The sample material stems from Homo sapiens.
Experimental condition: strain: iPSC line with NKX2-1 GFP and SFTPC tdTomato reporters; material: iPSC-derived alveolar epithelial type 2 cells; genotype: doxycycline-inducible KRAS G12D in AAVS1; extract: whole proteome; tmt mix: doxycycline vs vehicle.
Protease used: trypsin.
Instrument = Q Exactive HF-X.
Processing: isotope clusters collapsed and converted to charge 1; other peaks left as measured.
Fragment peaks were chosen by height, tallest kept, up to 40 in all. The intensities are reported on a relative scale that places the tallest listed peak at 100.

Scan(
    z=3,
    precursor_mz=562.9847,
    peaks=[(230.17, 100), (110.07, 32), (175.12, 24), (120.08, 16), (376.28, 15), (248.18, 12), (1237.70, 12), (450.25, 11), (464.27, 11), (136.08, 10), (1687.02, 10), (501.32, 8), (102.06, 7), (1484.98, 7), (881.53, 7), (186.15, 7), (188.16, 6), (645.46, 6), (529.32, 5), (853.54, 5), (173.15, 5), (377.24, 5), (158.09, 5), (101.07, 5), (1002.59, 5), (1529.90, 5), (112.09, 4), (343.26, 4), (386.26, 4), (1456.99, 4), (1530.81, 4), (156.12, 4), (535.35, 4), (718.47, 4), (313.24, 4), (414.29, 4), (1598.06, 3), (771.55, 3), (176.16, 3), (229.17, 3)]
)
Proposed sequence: [TMT6plex]-MK[TMT6plex]YIQDFQR
Assignment confidence: firm, 98%
Monoisotopic mass: 1685.9329 Da | Precursor error: -0.4 ppm | Matched intensity: 52% | Backbone bonds with an ion: 4 of 8 | Protein's organism: Homo sapiens | Observed mass: 1685.932 Da | Residues whose order the peaks leave open: M1-K2, I4-D6, F7-Q8
Identified fragments: 230.17 cleaved tag, 175.12 y_1, 120.08 Imm-F, 1237.70 b_6, 450.25 y_3, 136.08 Imm-Y, 881.53 b_3, 853.54 a_3, 158.09 y_1-NH3, 101.07 Imm-Q, 112.09 Imm-R-NH3, 718.47 b_2